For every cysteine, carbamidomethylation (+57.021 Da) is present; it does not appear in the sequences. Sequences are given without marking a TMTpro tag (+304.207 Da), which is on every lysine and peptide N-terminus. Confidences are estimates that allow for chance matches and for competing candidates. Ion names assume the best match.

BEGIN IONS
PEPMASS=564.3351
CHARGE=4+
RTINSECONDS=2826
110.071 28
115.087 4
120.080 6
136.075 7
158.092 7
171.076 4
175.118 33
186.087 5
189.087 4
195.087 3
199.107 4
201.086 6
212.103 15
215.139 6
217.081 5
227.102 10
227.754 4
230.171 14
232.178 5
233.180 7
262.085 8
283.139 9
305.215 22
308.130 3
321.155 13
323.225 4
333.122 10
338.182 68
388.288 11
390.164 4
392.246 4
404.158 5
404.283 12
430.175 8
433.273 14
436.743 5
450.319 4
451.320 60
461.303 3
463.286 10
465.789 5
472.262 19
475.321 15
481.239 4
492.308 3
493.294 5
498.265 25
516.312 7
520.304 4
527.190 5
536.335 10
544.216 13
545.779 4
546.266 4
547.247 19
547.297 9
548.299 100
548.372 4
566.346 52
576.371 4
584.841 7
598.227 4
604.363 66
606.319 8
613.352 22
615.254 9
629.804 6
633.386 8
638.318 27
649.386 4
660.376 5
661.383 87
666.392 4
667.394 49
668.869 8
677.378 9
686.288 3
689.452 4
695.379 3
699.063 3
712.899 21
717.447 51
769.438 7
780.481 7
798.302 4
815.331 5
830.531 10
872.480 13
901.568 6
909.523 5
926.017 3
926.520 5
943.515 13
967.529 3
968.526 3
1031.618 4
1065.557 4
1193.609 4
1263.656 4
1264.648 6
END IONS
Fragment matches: y1 +R = 175.118; y4 +PPE = 498.265; y5^2+ +K = 465.789; y6 +T = 1031.618; y6^2+ = 516.312; y7^2+ +H = 584.841; y8^2+ +G = 613.352; y9^2+ +Q = 677.378; y10^2+ +A = 712.899; y11^2+ +L = 769.438; y14^2+ +AEL = 926.017; b1 +V = 404.283; b2 +A = 475.321; b3 +E = 604.363; b4 +L = 717.447; b5 +L = 830.531; b6 +A = 901.568; y1-NH3 = 158.092; y4-NH3 = 481.239; y9-NH3^2+ = 668.869; a3 = 576.371; a4 = 689.452; imm(H) = 110.071; whole tag = 305.215; y14^2+ M+1 = 926.520
First choice: VAELLAQGHTKPPER
ID confidence: high, 99%
Modifications: only the fixed ones | Calculated mass: 2253.3090 Da | Precursor error: +1.0 ppm | Matched intensity: 30% | Backbone bonds with an ion: 12 of 14 | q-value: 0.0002 | Organism: Homo sapiens | Measured neutral mass: 2253.311 Da | Stretches of unproven order: P12-E14

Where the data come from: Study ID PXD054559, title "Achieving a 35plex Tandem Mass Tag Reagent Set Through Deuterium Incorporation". The sample is from Homo sapiens. Experimental condition: material: cells. Peptides were generated by digestion with trypsin. Fragmentation was carried out by HCD.